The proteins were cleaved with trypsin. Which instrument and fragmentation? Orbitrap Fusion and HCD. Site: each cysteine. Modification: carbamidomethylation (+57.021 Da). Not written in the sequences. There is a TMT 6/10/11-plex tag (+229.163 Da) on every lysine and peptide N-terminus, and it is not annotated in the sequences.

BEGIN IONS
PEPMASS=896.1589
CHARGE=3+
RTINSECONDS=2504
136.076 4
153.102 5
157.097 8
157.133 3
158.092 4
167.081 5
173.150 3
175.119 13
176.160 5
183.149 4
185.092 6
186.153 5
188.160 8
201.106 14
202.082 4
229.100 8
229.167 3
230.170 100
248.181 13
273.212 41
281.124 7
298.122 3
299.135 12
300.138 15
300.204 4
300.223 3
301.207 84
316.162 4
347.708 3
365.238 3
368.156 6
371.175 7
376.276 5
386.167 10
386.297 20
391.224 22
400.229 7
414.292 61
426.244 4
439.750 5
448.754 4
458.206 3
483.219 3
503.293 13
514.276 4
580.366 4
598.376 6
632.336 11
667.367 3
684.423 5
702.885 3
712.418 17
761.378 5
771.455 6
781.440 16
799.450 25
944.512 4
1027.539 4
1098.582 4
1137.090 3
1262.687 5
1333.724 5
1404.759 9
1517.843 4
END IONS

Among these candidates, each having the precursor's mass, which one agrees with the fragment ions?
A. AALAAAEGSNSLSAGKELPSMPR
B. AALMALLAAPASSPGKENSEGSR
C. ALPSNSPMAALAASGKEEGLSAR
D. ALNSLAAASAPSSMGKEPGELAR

Chosen: C (ALPSNSPMAALAASGKEEGLSAR). A count of matched b and y ions gives 2 for A, 2 for B, 19 for C and 4 for D.

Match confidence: almost certain, 99%
Peak identities: 230.17 [intact tag], 301.21 [b1], 414.29 [b2], 273.21 [a1], 799.45 [b6], 386.30 [a2], 712.42 [b5], 781.44 [b6-H2O], 300.14 [PMA internal], 201.11 [PM-CO internal], 503.29 [y5], 175.12 [y1], 299.14 [PSN internal], 632.34 [y6], 386.17 [PSNS internal], 1404.76 [y12], 229.10 [PM internal], 157.10 [PS-CO internal], 281.12 [PSN-H2O internal], 371.18 [PMAA internal], 598.38 [b4], 185.09 [PS internal], 771.46 [a6], 684.42 [a5], 167.08 [PS-H2O internal], 1333.72 [y11], 1262.69 [y10], 761.38 [y7], 158.09 [y1-NH3], 316.16 [y3-NH3], 1098.58 [b9], 1517.84 [y13], 202.08 [SN internal], 1027.54 [b8], 580.37 [b4-H2O], 944.51 [y17++], 667.37 [y11++], 1137.09 [y21++], 702.89 [y12++], 483.22 [PSNSP internal]